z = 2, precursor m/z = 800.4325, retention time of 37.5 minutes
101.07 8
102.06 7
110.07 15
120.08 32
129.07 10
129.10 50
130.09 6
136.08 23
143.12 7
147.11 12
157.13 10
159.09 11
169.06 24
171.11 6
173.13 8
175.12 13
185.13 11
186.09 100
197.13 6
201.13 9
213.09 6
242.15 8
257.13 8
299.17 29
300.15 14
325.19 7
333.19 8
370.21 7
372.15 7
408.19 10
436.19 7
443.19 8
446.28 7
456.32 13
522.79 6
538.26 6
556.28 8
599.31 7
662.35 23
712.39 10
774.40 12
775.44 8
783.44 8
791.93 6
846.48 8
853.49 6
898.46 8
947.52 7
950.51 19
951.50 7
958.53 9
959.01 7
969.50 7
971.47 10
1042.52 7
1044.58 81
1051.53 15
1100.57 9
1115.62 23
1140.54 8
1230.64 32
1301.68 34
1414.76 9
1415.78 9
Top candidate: GQIADAPTAISELWK
Confidence in the match: 0.99
Modified residues: none; Theoretical neutral mass: 1598.8304 Da; Error: +12.5 ppm; Bond coverage: 12 of 14; Protein's organism: Nitratidesulfovibrio vulgaris; Order taken from the database: G1-Q2, S11-E12
Identified fragments:
101.07 8 imm(Q)
102.06 7 imm(E)
110.07 15 unknown
120.08 32 unknown
129.07 10 unknown
129.10 50 y1-H2O
130.09 6 y1-NH3
136.08 23 unknown
143.12 7 unknown
147.11 12 y1
157.13 10 internal-IA-CO
159.09 11 imm(W)
169.06 24 b2-NH3
171.11 6 unknown
173.13 8 internal-IS-CO
175.12 13 unknown
185.13 11 internal-IA
186.09 100 b2
197.13 6 unknown
201.13 9 internal-IS
213.09 6 unknown
242.15 8 internal-QI
257.13 8 unknown
299.17 29 b3
300.15 14 internal-IAD
325.19 7 unknown
333.19 8 y2
370.21 7 b4
372.15 7 unknown
408.19 10 unknown
436.19 7 unknown
443.19 8 unknown
446.28 7 y3
456.32 13 unknown
522.79 6 y9(2+)
538.26 6 b6-H2O
556.28 8 b6
599.31 7 internal-PTAISE
662.35 23 y5
712.39 10 unknown
774.40 12 unknown
775.44 8 y6
783.44 8 unknown
791.93 6 unknown
846.48 8 y7
853.49 6 unknown
898.46 8 unknown
947.52 7 y8
950.51 19 unknown
951.50 7 unknown
958.53 9 unknown
959.01 7 unknown
969.50 7 unknown
971.47 10 unknown
1042.52 7 unknown
1044.58 81 y9
1051.53 15 unknown
1100.57 9 unknown
1115.62 23 y10
1140.54 8 unknown
1230.64 32 y11
1301.68 34 y12
1414.76 9 y13
1415.78 9 unknown

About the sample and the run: The study's record names Nitratidesulfovibrio vulgaris str. Hildenborough and Methanococcus maripaludis S2. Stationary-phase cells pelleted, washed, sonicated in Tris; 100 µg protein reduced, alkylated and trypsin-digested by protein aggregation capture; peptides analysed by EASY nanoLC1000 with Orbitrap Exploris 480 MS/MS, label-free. Recorded for this sample: material: whole cells; medium: CCMA medium, anaerobic, 37 °C; time: stationary phase. Cleavage enzyme: trypsin. Instrument = Orbitrap Exploris 480; fragmentation = HCD.